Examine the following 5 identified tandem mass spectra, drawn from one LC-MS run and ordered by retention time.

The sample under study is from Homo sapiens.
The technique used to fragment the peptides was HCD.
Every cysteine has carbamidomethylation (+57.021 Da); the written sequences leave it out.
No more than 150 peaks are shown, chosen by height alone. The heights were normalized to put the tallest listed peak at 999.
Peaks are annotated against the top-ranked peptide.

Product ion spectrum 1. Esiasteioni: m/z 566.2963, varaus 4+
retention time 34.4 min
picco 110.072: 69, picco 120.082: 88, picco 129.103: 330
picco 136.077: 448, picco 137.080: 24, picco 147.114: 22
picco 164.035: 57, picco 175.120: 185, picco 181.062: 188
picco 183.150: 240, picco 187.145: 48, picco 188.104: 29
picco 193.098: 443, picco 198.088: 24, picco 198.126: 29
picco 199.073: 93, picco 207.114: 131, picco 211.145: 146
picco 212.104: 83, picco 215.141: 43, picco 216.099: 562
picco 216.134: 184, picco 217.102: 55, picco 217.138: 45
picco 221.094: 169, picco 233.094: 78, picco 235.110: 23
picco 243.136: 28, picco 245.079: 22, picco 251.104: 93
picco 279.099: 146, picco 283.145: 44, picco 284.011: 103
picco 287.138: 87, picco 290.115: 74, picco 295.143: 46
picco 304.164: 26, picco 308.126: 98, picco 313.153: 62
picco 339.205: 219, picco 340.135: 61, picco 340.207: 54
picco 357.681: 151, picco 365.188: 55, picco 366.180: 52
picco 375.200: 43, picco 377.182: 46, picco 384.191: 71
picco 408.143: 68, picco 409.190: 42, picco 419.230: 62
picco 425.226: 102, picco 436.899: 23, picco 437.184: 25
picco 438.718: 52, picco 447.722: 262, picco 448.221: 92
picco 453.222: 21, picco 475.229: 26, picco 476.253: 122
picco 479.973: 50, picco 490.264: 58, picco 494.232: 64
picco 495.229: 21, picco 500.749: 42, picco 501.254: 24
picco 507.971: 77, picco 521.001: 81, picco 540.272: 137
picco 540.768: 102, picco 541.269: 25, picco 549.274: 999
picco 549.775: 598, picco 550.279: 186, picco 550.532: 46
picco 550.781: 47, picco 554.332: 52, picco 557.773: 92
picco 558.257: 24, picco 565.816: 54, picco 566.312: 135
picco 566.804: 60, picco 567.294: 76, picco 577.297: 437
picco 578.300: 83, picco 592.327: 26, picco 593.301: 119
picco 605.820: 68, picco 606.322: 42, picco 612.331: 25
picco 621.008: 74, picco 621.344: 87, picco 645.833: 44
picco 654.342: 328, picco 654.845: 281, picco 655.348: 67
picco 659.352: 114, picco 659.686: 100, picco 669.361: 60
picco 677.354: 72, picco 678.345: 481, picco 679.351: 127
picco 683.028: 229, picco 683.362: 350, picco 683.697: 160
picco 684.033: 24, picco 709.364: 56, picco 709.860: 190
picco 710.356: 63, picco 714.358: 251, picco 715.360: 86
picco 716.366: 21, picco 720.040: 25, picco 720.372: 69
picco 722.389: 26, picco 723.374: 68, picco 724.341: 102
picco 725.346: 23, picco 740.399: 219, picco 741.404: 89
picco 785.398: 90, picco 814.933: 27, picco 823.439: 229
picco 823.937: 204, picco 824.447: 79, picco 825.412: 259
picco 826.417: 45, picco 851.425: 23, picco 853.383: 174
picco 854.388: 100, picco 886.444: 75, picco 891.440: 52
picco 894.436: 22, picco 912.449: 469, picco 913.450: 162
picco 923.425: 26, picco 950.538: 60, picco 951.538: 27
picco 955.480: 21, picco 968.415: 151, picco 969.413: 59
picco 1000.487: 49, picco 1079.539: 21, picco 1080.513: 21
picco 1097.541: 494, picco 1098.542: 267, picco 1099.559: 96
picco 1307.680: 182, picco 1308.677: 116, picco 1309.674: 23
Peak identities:
m/z 175.120: y1
m/z 377.182: y3
m/z 490.264: y4
m/z 577.297: y5
m/z 714.358: y6
m/z 785.398: y7
m/z 886.444: y8
m/z 1000.487: y9
m/z 500.749: y9++
m/z 1097.541: y10
m/z 549.274: y10++
m/z 605.820: y11++
m/z 1307.680: y12
m/z 654.342: y12++
m/z 823.439: y15++
m/z 621.008: y17+++
m/z 659.352: y18+++
m/z 683.028: y19+++
m/z 216.099: b2
m/z 287.138: b3
m/z 357.681: b7++
m/z 1079.539: y10-H2O
m/z 1080.513: y10-NH3
m/z 540.272: y10-H2O++
m/z 645.833: y12-NH3++
m/z 709.364: y13-H2O++
m/z 709.860: y13-NH3++
m/z 814.933: y15-NH3++
m/z 198.088: b2-H2O
m/z 199.073: b2-NH3
m/z 188.104: a2
m/z 183.150: int PL-CO
m/z 198.126: int SK-H2O
m/z 211.145: int PL
m/z 212.104: int PN
m/z 216.134: int SK
m/z 295.143: int PNT-H2O
m/z 313.153: int PNT
m/z 339.205: int PLQ
m/z 384.191: int PNTA
m/z 110.072: immonium H
m/z 217.102: b2 M+1
m/z 217.138: int SK M+1
m/z 340.207: int PLQ M+1
m/z 501.254: y9++ M+1
m/z 549.775: y10++ M+1
m/z 550.279: y10++ M+2
m/z 550.781: y10++ M+3
m/z 578.300: y5 M+1
m/z 606.322: y11++ M+1
m/z 621.344: y17+++ M+1
m/z 654.845: y12++ M+1
m/z 655.348: y12++ M+2
m/z 659.686: y18+++ M+1
m/z 683.362: y19+++ M+1
m/z 683.697: y19+++ M+2
m/z 684.033: y19+++ M+3
m/z 710.356: y13-NH3++ M+1
m/z 715.360: y6 M+1
m/z 716.366: y6 M+2
m/z 823.937: y15++ M+1
m/z 1098.542: y10 M+1
m/z 1308.677: y12 M+1
m/z 1309.674: y12 M+2
Assignment: SQADSKPLQPLPNTAHSISDR
Match confidence: secure, 99%
Molecular formula: C95H156N30O34 | Theoretical neutral mass: 2261.1400 Da | Share of listed intensity explained: 54% | Protein: Ribonuclease P protein subunit p21 (RPP21, Q9H633) | Observed mass: 2261.156 Da

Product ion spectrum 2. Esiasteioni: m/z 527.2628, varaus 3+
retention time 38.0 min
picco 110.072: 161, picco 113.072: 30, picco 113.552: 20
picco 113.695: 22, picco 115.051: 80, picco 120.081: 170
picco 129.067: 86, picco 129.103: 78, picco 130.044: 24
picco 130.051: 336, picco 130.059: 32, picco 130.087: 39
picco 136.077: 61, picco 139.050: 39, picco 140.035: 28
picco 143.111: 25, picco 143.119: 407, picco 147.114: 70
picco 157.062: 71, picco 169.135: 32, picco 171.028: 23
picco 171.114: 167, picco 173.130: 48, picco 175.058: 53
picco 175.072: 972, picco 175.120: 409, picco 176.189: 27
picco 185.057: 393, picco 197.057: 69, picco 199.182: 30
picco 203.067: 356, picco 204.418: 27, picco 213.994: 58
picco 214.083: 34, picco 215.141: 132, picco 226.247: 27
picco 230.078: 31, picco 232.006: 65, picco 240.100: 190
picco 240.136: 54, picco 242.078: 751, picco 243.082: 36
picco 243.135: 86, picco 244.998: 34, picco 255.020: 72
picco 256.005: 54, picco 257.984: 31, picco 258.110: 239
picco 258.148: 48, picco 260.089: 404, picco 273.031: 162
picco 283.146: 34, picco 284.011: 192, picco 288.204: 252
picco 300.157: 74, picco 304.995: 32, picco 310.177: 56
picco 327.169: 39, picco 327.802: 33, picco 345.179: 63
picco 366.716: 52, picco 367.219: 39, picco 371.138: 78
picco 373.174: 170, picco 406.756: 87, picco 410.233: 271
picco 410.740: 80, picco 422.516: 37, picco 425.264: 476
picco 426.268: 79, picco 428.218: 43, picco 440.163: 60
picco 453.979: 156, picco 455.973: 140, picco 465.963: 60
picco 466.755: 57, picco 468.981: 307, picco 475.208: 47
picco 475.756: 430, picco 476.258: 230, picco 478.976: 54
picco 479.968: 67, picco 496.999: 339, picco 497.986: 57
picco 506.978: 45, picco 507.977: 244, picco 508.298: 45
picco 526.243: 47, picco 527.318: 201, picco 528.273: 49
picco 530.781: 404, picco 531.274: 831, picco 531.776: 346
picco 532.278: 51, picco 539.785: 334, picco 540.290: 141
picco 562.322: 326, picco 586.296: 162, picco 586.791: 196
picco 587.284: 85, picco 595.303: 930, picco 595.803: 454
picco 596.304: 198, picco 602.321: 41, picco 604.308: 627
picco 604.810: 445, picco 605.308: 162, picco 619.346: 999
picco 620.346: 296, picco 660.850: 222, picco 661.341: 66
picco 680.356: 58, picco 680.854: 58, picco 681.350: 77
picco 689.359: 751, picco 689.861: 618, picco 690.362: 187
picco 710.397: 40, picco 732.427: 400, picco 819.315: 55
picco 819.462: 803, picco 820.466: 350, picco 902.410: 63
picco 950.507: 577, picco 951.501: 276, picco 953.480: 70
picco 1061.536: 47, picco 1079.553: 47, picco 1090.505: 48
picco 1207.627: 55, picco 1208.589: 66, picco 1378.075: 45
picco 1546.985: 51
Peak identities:
m/z 175.120: y1
m/z 288.204: y2
m/z 425.264: y3
m/z 562.322: y4
m/z 619.346: y5
m/z 310.177: y5++
m/z 732.427: y6
m/z 366.716: y6++
m/z 819.462: y7
m/z 410.233: y7++
m/z 950.507: y8
m/z 475.756: y8++
m/z 539.785: y9++
m/z 604.308: y10++
m/z 660.850: y11++
m/z 689.359: y12++
m/z 203.067: b2
m/z 260.089: b3
m/z 373.174: b4
m/z 602.321: y5-NH3
m/z 466.755: y8-H2O++
m/z 1061.536: y9-NH3
m/z 530.781: y9-H2O++
m/z 531.274: y9-NH3++
m/z 595.303: y10-H2O++
m/z 680.356: y12-H2O++
m/z 185.057: b2-H2O
m/z 242.078: b3-H2O
m/z 175.072: a2
m/z 345.179: a4
m/z 143.119: int GL-CO
m/z 171.114: int GL
m/z 215.141: int LE-CO
m/z 240.100: int EQ-H2O
m/z 240.136: int SGL-H2O
m/z 243.135: int LE
m/z 258.110: int EQ
m/z 258.148: int SGL
m/z 300.157: int GLE
m/z 428.218: int GLEQ
m/z 110.072: immonium H
m/z 243.082: b3-H2O M+1
m/z 367.219: y6++ M+1
m/z 426.268: y3 M+1
m/z 476.258: y8++ M+1
m/z 531.776: y9-NH3++ M+1
m/z 532.278: y9-NH3++ M+2
m/z 540.290: y9++ M+1
m/z 595.803: y10-H2O++ M+1
m/z 596.304: y10-H2O++ M+2
m/z 604.810: y10++ M+1
m/z 605.308: y10++ M+2
m/z 620.346: y5 M+1
m/z 680.854: y12-H2O++ M+1
m/z 681.350: y12-H2O++ M+2
m/z 689.861: y12++ M+1
m/z 690.362: y12++ M+2
m/z 820.466: y7 M+1
Assignment: DSGLEQMSIGHHIR
Match confidence: secure, 99%
Molecular formula: C65H106N22O22S | Theoretical neutral mass: 1578.7573 Da | Share of listed intensity explained: 75% | Protein: Myeloid leukemia factor 2 (MLF2, Q15773) | Observed mass: 1578.767 Da

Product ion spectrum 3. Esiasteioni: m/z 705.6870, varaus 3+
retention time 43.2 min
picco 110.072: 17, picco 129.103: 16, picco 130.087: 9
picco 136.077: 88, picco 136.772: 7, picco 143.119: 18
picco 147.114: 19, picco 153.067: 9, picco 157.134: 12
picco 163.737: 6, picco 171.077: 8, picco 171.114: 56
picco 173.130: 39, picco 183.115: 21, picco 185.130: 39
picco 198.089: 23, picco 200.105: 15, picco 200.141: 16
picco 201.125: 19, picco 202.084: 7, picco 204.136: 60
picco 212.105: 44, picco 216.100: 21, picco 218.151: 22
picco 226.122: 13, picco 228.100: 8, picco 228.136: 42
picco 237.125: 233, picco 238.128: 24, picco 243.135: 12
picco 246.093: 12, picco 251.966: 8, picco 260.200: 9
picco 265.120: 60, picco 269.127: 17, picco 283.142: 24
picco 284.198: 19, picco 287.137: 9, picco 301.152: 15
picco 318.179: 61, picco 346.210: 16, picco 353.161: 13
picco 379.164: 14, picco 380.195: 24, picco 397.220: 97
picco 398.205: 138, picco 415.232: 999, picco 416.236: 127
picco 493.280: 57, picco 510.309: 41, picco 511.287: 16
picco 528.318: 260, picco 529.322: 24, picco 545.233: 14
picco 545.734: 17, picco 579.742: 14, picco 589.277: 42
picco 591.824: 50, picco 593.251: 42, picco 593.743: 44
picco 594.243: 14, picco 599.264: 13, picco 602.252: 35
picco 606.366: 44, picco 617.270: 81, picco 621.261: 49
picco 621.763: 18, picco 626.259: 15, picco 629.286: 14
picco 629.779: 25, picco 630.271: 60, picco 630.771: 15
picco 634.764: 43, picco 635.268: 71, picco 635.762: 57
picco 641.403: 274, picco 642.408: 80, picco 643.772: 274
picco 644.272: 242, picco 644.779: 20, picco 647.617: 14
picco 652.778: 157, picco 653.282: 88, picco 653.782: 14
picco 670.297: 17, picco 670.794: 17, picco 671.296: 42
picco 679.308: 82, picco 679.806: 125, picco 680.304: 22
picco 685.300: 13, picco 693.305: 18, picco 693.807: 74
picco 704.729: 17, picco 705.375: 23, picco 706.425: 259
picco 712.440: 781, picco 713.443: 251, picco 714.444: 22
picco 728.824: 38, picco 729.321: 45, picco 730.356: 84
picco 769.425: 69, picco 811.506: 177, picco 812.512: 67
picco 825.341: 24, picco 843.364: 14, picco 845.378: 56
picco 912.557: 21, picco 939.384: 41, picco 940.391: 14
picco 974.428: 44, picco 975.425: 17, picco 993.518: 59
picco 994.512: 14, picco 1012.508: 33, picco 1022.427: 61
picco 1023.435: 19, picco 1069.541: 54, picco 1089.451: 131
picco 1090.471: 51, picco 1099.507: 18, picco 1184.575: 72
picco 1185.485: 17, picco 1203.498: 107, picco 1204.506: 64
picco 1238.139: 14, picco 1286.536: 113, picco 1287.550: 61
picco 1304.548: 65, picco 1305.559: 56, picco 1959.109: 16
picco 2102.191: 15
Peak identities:
m/z 147.114: y1
m/z 204.136: y2
m/z 318.179: y3
m/z 415.232: y4
m/z 528.318: y5
m/z 641.403: y6
m/z 712.440: y7
m/z 811.506: y8
m/z 912.557: y9
m/z 265.120: b2
m/z 379.164: b3
m/z 617.270: b5
m/z 730.356: b6
m/z 845.378: b7
m/z 974.428: b8
m/z 1089.451: b9
m/z 545.233: b9++
m/z 1203.498: b10
m/z 602.252: b10++
m/z 1304.548: b11
m/z 652.778: b11++
m/z 129.103: y1-H2O
m/z 130.087: y1-NH3
m/z 301.152: y3-NH3
m/z 397.220: y4-H2O
m/z 398.205: y4-NH3
m/z 511.287: y5-NH3
m/z 599.264: b5-H2O
m/z 1185.485: b10-H2O
m/z 593.251: b10-H2O++
m/z 593.743: b10-NH3++
m/z 1286.536: b11-H2O
m/z 643.772: b11-H2O++
m/z 693.305: b12-H2O++
m/z 728.824: b13-H2O++
m/z 729.321: b13-NH3++
m/z 237.125: a2
m/z 589.277: a5
m/z 143.119: int VA-CO
m/z 157.134: int AL-CO
m/z 171.114: int VA
m/z 173.130: int TV-CO
m/z 183.115: int TV-H2O
m/z 185.130: int AL
m/z 198.089: int NT-H2O
m/z 201.125: int TV
m/z 212.105: int PN
m/z 216.100: int NT
m/z 269.127: int PNG
m/z 284.198: int VAL
m/z 353.161: int NTH
m/z 110.072: immonium H
m/z 136.077: immonium Y
m/z 238.128: a2 M+1
m/z 416.236: y4 M+1
m/z 529.322: y5 M+1
m/z 545.734: b9++ M+1
m/z 594.243: b10-NH3++ M+1
m/z 642.408: y6 M+1
m/z 644.272: b11-H2O++ M+1
m/z 644.779: b11-H2O++ M+2
m/z 653.282: b11++ M+1
m/z 653.782: b11++ M+2
m/z 713.443: y7 M+1
m/z 714.444: y7 M+2
m/z 812.512: y8 M+1
m/z 975.425: b8 M+1
m/z 1204.506: b10 M+1
m/z 1287.550: b11-H2O M+1
m/z 1305.559: b11 M+1
Assignment: TYNTHIDEDNTVALLPNGK
Match confidence: secure, 99%
Molecular formula: C91H143N25O33 | Theoretical neutral mass: 2114.0280 Da | Share of listed intensity explained: 75% | Protein: Ribonuclease P protein subunit p40 (RPP40, O75818) | Observed mass: 2114.039 Da

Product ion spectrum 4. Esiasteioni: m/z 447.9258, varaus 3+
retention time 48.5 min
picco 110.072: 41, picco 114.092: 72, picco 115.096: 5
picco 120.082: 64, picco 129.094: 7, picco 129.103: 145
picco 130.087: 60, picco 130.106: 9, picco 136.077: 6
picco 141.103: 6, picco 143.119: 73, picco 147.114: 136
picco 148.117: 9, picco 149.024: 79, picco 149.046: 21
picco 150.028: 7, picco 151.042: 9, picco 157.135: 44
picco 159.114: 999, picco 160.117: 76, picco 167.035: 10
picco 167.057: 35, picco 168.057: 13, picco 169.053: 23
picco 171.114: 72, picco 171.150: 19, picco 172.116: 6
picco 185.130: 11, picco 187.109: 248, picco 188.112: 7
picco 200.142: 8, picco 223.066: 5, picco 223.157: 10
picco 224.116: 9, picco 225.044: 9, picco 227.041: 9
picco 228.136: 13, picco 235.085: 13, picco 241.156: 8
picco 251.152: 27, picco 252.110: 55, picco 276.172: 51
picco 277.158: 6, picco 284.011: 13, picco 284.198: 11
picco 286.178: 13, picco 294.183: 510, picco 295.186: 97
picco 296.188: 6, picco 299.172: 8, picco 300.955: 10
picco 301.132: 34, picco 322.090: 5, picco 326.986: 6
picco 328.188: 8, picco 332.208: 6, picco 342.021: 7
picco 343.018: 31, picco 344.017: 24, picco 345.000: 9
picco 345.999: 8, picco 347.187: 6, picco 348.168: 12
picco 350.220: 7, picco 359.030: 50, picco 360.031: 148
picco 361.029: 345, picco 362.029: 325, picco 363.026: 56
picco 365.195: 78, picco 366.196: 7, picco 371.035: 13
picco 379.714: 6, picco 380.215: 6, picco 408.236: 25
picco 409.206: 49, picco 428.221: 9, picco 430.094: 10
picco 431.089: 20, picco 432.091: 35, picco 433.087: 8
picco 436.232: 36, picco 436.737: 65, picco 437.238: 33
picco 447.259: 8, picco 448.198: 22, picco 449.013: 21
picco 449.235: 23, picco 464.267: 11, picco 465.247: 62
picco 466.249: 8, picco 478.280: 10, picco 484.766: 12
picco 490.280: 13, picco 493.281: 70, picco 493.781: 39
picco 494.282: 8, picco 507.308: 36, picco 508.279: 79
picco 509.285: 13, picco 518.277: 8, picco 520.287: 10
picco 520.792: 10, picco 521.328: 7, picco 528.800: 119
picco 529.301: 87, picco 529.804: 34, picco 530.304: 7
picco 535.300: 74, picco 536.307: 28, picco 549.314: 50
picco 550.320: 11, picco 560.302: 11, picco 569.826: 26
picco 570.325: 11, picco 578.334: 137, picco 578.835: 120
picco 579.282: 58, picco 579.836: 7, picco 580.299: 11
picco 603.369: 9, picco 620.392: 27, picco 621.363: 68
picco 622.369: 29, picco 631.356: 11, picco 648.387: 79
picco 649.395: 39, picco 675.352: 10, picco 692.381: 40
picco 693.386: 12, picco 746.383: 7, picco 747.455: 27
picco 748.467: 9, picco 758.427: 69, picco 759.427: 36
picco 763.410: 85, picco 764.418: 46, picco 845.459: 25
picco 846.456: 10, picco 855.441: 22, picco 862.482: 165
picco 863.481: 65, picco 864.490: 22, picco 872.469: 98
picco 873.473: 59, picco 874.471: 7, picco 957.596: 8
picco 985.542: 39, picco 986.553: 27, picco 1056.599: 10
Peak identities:
m/z 147.114: y1
m/z 294.183: y2
m/z 409.206: y3
m/z 508.279: y4
m/z 621.363: y5
m/z 758.427: y6
m/z 379.714: y6++
m/z 872.469: y7
m/z 436.737: y7++
m/z 985.542: y8
m/z 493.281: y8++
m/z 1056.599: y9
m/z 528.800: y9++
m/z 578.334: y10++
m/z 187.109: b2
m/z 286.178: b3
m/z 129.103: y1-H2O
m/z 130.087: y1-NH3
m/z 276.172: y2-H2O
m/z 277.158: y2-NH3
m/z 855.441: y7-NH3
m/z 428.221: y7-NH3++
m/z 484.766: y8-NH3++
m/z 520.287: y9-NH3++
m/z 569.826: y10-NH3++
m/z 159.114: a2
m/z 143.119: int VA-CO
m/z 157.135: int AI-CO
m/z 171.114: int VA
m/z 185.130: int AI
m/z 200.142: int IN-CO
m/z 223.157: int HI-CO
m/z 224.116: int NH-CO
m/z 228.136: int IN
m/z 251.152: int HI
m/z 252.110: int NH
m/z 284.198: int VAI
m/z 299.172: int AIN
m/z 328.188: int IVD
m/z 350.220: int HIV
m/z 365.195: int INH
m/z 436.232: int AINH
m/z 464.267: int NHIV
m/z 465.247: int HIVD
m/z 478.280: int INHI
m/z 110.072: immonium H
m/z 120.082: immonium F
m/z 130.106: y1-H2O M+1
m/z 148.117: y1 M+1
m/z 160.117: a2 M+1
m/z 172.116: int VA M+1
m/z 188.112: b2 M+1
m/z 295.186: y2 M+1
m/z 296.188: y2 M+2
m/z 366.196: int INH M+1
m/z 380.215: y6++ M+1
m/z 437.238: y7++ M+1
m/z 466.249: int HIVD M+1
m/z 493.781: y8++ M+1
m/z 494.282: y8++ M+2
m/z 509.285: y4 M+1
m/z 520.792: y9-NH3++ M+1
m/z 529.301: y9++ M+1
m/z 529.804: y9++ M+2
m/z 530.304: y9++ M+3
m/z 570.325: y10-NH3++ M+1
m/z 578.835: y10++ M+1
m/z 622.369: y5 M+1
m/z 759.427: y6 M+1
m/z 873.473: y7 M+1
m/z 874.471: y7 M+2
m/z 986.553: y8 M+1
Assignment: SVVAINHIVDFK
Match confidence: secure, 99%
Molecular formula: C62H100N16O17 | Theoretical neutral mass: 1340.7452 Da | Share of listed intensity explained: 63% | Protein: Ribonuclease P protein subunit p30 (RPP30, P78346) | Observed mass: 1340.756 Da

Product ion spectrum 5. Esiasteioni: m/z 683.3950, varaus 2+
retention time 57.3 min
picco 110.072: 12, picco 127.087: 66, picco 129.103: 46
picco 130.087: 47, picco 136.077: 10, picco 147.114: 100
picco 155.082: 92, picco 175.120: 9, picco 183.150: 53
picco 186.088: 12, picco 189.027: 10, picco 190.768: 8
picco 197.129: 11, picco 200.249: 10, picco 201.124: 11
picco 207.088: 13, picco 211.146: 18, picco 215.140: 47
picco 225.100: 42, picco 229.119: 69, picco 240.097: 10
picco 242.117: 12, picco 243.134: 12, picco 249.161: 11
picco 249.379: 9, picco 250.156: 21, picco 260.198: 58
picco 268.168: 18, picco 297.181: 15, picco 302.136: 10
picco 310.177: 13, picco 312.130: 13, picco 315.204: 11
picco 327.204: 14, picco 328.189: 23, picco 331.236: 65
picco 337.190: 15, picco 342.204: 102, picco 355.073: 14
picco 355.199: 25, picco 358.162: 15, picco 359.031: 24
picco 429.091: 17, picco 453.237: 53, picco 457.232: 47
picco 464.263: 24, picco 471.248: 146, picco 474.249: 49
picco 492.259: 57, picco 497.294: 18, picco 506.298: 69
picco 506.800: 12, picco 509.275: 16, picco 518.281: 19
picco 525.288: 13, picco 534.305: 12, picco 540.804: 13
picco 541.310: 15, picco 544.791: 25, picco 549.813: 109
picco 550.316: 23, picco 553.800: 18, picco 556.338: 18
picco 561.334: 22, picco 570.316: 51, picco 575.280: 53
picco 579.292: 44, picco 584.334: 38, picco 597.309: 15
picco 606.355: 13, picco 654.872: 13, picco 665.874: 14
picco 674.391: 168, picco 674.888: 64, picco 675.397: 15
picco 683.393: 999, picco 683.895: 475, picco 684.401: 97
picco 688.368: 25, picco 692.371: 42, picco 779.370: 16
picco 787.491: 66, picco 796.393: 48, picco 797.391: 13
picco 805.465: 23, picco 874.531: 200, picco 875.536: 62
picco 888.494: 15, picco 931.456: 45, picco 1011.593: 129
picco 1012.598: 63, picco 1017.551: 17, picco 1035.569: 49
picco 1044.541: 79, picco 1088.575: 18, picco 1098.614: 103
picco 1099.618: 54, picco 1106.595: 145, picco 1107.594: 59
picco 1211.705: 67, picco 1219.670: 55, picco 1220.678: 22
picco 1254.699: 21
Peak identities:
m/z 147.114: y1
m/z 260.198: y2
m/z 331.236: y3
m/z 561.334: y5
m/z 787.491: y7
m/z 874.531: y8
m/z 1011.593: y9
m/z 506.298: y9++
m/z 1098.614: y10
m/z 549.813: y10++
m/z 1211.705: y11
m/z 606.355: y11++
m/z 654.872: y12++
m/z 155.082: b2
m/z 268.168: b3
m/z 355.199: b4
m/z 492.259: b5
m/z 579.292: b6
m/z 692.371: b7
m/z 805.465: b8
m/z 1035.569: b10
m/z 518.281: b10++
m/z 1106.595: b11
m/z 553.800: b11++
m/z 1219.670: b12
m/z 129.103: y1-H2O
m/z 130.087: y1-NH3
m/z 497.294: y9-H2O++
m/z 540.804: y10-H2O++
m/z 541.310: y10-NH3++
m/z 250.156: b3-H2O
m/z 337.190: b4-H2O
m/z 474.249: b5-H2O
m/z 888.494: b9-H2O
m/z 1017.551: b10-H2O
m/z 509.275: b10-H2O++
m/z 1088.575: b11-H2O
m/z 544.791: b11-H2O++
m/z 127.087: a2
m/z 327.204: a4
m/z 464.263: a5
m/z 674.391: p-H2O++
m/z 683.393: p++
m/z 183.150: int PL-CO
m/z 197.129: int LT-H2O
m/z 201.124: int LS
m/z 207.088: int SH-H2O
m/z 211.146: int PL
m/z 215.140: int LT
m/z 225.100: int SH
m/z 302.136: int TEA
m/z 312.130: int SHS
m/z 110.072: immonium H
m/z 506.800: y9++ M+1
m/z 550.316: y10++ M+1
m/z 674.888: p-H2O++ M+1
m/z 683.895: p++ M+1
m/z 684.401: p++ M+2
m/z 875.536: y8 M+1
m/z 1012.598: y9 M+1
m/z 1099.618: y10 M+1
m/z 1107.594: b11 M+1
m/z 1220.678: b12 M+1
Assignment: GPLSHSILTEAIK
Match confidence: secure, 99%
Molecular formula: C61H104N16O19 | Theoretical neutral mass: 1364.7664 Da | Share of listed intensity explained: 79% | Protein: Ribonucleases P/MRP protein subunit POP1 (POP1, Q99575) | Observed mass: 1364.775 Da